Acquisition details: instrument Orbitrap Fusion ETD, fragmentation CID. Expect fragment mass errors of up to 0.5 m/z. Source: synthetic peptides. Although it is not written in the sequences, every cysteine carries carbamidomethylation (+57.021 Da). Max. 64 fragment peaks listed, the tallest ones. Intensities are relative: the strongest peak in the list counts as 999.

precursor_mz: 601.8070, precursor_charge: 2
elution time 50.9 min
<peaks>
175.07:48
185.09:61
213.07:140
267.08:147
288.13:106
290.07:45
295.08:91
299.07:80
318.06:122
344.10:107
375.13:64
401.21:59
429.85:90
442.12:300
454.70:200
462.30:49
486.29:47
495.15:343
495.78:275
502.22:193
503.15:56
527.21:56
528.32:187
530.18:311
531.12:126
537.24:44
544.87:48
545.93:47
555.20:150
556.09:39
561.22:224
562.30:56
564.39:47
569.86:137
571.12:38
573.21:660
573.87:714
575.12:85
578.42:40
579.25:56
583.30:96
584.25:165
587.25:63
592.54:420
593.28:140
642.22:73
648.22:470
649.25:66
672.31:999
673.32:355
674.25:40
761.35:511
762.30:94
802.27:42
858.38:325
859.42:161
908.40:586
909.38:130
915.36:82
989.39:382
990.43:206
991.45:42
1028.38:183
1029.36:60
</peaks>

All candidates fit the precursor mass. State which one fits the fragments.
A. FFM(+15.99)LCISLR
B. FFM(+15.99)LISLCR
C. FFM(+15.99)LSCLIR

C
Series b and y, matched ions: 13 for A, 10 for B and 16 for C.

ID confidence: 0.99
Fragment ions: 175.07 is y1+, 288.13 is y2+, 401.21 is y3+, 561.22 is y4+, 648.22 is y5+, 761.35 is y6+, 908.40 is y7+, 454.70 is y7++, 528.32 is y8++, 295.08 is b2+, 442.12 is b3+, 555.20 is b4+, 642.22 is b5+, 802.27 is b6+, 915.36 is b7+, 1028.38 is b8+, 537.24 is b4-H2O+, 267.08 is a2+, 527.21 is a4+, 592.54 is precursor-H2O++, 556.09 is b4+ isotope, 562.30 is y4+ isotope, 649.25 is y5+ isotope, 762.30 is y6+ isotope, 909.38 is y7+ isotope, 1029.36 is b8+ isotope